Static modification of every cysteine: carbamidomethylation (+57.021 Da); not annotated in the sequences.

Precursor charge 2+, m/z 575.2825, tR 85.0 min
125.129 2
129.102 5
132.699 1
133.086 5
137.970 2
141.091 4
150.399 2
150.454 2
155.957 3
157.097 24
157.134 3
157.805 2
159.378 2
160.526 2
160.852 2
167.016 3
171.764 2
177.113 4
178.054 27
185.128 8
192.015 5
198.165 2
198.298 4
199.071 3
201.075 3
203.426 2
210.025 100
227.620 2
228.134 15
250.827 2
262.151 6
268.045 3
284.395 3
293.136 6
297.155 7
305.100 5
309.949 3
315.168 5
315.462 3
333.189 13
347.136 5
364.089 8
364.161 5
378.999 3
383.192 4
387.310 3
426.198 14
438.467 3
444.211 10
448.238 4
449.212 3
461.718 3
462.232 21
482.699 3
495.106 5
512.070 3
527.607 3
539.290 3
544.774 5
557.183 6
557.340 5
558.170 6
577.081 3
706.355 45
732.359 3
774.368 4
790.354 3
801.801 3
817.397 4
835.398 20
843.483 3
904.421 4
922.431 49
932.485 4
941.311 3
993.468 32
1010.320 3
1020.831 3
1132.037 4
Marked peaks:
262.151 y2
333.189 y3
462.232 y4
706.355 y6
835.398 y7
922.431 y8
461.718 y8 2+
993.468 y9
157.097 b1
228.134 b2
315.168 b3
444.211 b4
904.421 y8-H2O
297.155 b3-H2O
426.198 b4-H2O
129.102 a1
Likeliest peptide: [Carbamyl]-LASEMLEASR - 0.85 or something unlisted - 0.15
Elemental formula: C46H80N14O18S
Monoisotopic mass: 1148.5496 Da
Share of listed intensity explained: 45%

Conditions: Source species: Dehalococcoides mccartyi CBDB1. Recorded for this sample: strain: CBDB1; material: cells; medium: carbonate-buffered synthetic medium with acetate, hydrogen and 1,2,3-trichlorobenzene. Digestion: trypsin.